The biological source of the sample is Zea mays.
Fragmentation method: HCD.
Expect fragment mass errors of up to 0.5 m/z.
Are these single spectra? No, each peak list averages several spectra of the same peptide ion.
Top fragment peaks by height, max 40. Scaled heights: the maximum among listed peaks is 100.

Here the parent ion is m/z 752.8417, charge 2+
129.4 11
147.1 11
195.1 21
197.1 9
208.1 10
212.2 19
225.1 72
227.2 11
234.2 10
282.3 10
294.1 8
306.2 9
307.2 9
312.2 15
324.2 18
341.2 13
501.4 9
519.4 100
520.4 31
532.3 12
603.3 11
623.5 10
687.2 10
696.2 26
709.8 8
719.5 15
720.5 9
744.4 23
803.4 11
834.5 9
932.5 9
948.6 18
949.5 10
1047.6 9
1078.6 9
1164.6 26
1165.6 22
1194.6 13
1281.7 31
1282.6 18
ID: NPESENDSLPSTSK
Conf.: 99%
Formula: C60H97N17O28 | Residues the ladder does not order: S4-E5, S8-L9, P10-T12
Labelled peaks:
mz,ion
519.4,y5
520.4,y5 13C
696.2,y13^2
1164.6,y11
1165.6,y11 13C
195.1,b2-17
212.2,b2
948.6,y9
324.2,b3-17
719.5,y7
341.2,b3
147.1,y1
949.5,y9 13C
234.2,y2
501.4,y5-18
720.5,y7 13C
834.5,y8